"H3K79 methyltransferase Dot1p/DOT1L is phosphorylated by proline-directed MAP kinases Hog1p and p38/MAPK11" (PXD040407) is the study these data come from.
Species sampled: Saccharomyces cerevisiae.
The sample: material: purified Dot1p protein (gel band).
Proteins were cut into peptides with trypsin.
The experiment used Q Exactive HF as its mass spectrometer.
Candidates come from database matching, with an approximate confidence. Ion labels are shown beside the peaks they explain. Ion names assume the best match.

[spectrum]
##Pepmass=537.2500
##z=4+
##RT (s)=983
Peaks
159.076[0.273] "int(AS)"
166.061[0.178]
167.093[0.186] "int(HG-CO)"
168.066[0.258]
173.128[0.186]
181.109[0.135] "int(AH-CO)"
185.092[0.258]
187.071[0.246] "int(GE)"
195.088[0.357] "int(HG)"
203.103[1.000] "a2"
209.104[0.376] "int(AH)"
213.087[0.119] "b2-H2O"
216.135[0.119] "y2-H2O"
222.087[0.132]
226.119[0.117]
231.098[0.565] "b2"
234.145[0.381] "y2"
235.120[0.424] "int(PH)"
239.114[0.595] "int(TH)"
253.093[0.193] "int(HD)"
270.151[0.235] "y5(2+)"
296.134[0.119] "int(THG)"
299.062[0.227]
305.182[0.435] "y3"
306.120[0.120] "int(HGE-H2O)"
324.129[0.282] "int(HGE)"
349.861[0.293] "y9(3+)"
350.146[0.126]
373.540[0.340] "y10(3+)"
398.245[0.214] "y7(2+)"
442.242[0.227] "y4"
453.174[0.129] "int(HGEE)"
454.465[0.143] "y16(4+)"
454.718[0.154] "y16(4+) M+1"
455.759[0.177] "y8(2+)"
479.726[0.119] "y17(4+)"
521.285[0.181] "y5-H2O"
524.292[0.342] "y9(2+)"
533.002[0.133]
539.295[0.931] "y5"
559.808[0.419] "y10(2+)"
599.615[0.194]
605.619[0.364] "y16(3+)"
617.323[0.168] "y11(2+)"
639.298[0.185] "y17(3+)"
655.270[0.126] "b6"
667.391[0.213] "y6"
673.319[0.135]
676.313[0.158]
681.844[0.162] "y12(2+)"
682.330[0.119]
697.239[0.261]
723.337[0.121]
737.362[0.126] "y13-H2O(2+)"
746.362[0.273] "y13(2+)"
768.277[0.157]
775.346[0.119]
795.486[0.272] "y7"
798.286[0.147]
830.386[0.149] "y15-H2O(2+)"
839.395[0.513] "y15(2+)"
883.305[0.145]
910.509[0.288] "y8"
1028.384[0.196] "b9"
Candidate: TETHGEEEDAHDKKPHASK
Match confidence: high
Other candidates: none
Elemental formula: C88H136N28O35; Theoretical neutral mass: 2144.9723 Da; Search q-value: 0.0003; Protein: Ubiquitin carboxyl-terminal hydrolase 3 (UBP3, Q01477); Location: 267-285